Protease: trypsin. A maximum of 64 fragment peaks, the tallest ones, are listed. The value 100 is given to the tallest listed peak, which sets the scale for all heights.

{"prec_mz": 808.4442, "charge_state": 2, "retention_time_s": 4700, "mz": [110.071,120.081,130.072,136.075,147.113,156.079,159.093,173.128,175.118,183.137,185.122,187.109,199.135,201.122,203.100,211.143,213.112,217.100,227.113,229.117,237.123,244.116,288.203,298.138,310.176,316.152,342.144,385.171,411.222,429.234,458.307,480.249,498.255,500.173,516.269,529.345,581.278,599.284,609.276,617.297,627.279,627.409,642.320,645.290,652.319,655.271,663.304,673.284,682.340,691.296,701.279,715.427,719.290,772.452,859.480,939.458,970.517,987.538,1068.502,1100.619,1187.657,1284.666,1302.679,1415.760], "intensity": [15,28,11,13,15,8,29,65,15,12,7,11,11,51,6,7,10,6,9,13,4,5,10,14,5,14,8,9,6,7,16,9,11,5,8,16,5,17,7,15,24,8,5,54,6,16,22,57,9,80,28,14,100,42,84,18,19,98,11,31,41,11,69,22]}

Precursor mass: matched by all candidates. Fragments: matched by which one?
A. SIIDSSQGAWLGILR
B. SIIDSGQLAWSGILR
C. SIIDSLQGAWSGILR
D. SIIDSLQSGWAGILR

It is D, SIIDSLQSGWAGILR. Number of matched b and y ions: 10 for A, 10 for B, 12 for C and 15 for D.

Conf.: high, 99%
Fragment annotation: 159.093 is immonium W, 173.128 is a_2, 175.118 is y_1, 201.122 is b_2, 229.117 is ID internal, 288.203 is y_2, 298.138 is IDS-H2O internal, 316.152 is IDS internal, 411.222 is b_4-H2O, 429.234 is b_4, 458.307 is y_4, 498.255 is b_5-H2O, 516.269 is b_5, 529.345 is y_5, 715.427 is y_6, 772.452 is y_7, 859.480 is y_8, 970.517 is y_9-NH3, 987.538 is y_9, 1100.619 is y_10, 1187.657 is y_11, 1284.666 is y_12-H2O, 1302.679 is y_12, 1415.760 is y_13